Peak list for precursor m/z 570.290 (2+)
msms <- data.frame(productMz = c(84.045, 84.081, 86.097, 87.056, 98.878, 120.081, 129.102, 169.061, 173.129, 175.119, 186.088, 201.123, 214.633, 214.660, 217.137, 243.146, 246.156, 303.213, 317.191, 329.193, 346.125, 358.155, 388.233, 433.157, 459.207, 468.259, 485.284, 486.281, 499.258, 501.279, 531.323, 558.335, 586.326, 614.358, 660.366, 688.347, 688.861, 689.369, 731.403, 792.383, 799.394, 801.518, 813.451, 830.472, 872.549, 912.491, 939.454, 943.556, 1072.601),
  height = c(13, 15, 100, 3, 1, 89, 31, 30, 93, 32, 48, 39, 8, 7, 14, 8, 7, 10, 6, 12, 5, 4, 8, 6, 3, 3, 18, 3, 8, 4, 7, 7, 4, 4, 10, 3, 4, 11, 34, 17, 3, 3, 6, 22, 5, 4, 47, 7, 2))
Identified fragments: 175.119 (y1 +R) | 246.156 (y2 +A) | 317.191 (y3 +A) | 558.335 (y5 +QL) | 689.369 (y6 +M) | 792.383 (y7 +C) | 939.454 (y8 +F) | 201.123 (b2 +TV) | 173.129 (a2) | 84.045 (imm Q-NH3) | 86.097 (imm L/I) | 120.081 (imm F)
Peptide matches:
1) TVFCMQLAAR: 99%
Calculated monoisotopic mass: 1138.5627 Da
Matched intensity: 55%
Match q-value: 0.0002
Protein: RNA-binding protein 39 (Rbm39, Q8VH51)
Species: Mus musculus
Neutral mass: 1138.565 Da

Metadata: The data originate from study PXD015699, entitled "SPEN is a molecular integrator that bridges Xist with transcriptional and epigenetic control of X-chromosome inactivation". Organism(s): Mus musculus. Conditions of this sample: material: nuclear extract; extract: GFP-trap immunoprecipitate. The proteins had been digested by trypsin. For these measurements the instrument was Q Exactive HF-X and fragmentation was done by HCD.